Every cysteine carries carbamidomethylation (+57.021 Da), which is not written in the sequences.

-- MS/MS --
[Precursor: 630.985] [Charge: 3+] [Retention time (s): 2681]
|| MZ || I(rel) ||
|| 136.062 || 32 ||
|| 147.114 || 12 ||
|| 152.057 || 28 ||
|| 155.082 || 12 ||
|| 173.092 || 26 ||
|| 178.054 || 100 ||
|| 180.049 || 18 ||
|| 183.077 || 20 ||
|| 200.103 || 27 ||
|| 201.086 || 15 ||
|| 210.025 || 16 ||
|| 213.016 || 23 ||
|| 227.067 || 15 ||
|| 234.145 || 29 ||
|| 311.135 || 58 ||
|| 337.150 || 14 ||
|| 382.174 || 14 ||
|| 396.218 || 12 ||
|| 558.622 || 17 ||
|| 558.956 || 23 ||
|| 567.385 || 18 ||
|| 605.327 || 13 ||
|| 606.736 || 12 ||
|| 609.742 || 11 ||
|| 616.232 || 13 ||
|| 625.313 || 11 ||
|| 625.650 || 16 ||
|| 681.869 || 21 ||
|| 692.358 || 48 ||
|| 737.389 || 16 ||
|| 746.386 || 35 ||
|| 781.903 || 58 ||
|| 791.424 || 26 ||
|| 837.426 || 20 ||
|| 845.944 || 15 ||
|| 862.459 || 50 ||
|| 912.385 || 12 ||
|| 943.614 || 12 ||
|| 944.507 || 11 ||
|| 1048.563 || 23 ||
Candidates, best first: {"EAQAEADKSVAVSNKESK": "99%"}
Monoisotopic mass: 1889.9330 Da | Explained intensity: 60% | Bond coverage: 11 of 17 | Observed mass: 1889.933 Da
Peaks accounted for:
b3-H2O+: 311.135
y15++: 781.903
y8+: 862.459
y6+: 692.358
y14++: 746.386
y2+: 234.145
int(AQ): 200.103
a2+: 173.092
y7+: 791.424
y10+: 1048.563
y13++: 681.869
b2-H2O+: 183.077
y16-NH3++: 837.426
y14-H2O++: 737.389
prec-NH3+++ isotope: 625.650
b2+: 201.086
y16++: 845.944
b4-H2O+: 382.174
y5+: 605.327
y7++: 396.218
y1+: 147.114
y9-NH3+: 944.507
prec-NH3+++: 625.313

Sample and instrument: Organism(s): Staphylococcus aureus. Experimental condition: material: cytoplasmic proteins; method: label-free nanoLC-MS/MS. Enzymatic digestion was performed using trypsin.